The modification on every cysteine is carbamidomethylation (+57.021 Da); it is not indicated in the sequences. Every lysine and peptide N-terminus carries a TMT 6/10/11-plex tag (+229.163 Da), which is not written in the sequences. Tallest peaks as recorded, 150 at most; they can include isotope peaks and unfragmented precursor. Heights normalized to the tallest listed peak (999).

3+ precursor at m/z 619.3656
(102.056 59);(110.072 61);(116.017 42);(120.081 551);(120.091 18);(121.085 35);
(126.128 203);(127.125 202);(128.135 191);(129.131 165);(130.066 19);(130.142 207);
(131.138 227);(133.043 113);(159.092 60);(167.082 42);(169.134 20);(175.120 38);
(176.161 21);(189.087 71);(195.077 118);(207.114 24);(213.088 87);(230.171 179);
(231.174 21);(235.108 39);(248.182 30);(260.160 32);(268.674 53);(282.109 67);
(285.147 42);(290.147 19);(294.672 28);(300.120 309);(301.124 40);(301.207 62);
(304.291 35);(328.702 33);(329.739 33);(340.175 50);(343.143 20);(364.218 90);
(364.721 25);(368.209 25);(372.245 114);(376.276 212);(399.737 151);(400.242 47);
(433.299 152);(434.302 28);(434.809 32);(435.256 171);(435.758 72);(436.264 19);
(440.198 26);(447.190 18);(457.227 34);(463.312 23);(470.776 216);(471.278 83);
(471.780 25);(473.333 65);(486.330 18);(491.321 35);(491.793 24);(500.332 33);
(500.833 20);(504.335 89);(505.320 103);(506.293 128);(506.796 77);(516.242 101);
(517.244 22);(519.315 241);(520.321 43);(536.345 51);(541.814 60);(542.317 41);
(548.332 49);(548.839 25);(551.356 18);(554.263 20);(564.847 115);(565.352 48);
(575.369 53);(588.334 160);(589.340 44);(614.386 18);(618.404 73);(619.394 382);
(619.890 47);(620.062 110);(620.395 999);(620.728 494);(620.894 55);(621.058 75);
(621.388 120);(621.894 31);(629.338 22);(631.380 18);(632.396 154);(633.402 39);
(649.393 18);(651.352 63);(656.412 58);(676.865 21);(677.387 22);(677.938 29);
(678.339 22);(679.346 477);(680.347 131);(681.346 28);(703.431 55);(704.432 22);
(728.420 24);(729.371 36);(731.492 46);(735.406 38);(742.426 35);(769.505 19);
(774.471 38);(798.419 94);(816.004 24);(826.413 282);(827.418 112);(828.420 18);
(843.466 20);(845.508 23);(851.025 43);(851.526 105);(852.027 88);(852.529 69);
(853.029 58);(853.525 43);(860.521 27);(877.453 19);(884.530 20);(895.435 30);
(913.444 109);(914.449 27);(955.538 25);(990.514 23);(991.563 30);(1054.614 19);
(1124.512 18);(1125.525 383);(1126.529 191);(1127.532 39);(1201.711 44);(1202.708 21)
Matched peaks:
376.276 y1 +K
433.299 y2 +G
504.335 y3 +A
575.369 y4 +A
632.396 y5 +G
703.431 y6 +A
774.471 y7 +A
845.508 y8 +A
301.207 b1 +A
372.245 b2 +A
230.171 cleaved tag
126.128 reporter
127.125 reporter
128.135 reporter
129.131 reporter
130.142 reporter
131.138 reporter
231.174 cleaved tag+i
434.302 y2+i
633.402 y5+i
704.432 y6+i
Assignment: AAAAAAAAAAAAAAGAAGK [90%]
Molecular formula: C74[13C]8H140N22[15N]2O24 | Matched intensity: 19% | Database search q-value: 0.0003 | Taxon: Rattus norvegicus | Stretches of unproven order: none

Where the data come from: Source organism: Rattus norvegicus. Experimental condition: material: adenohypophysis; multiplexed conditions: negative control and GnRH (gonadorelin) treated. Cleaved with trypsin. Instrument: Q Exactive HF, HCD.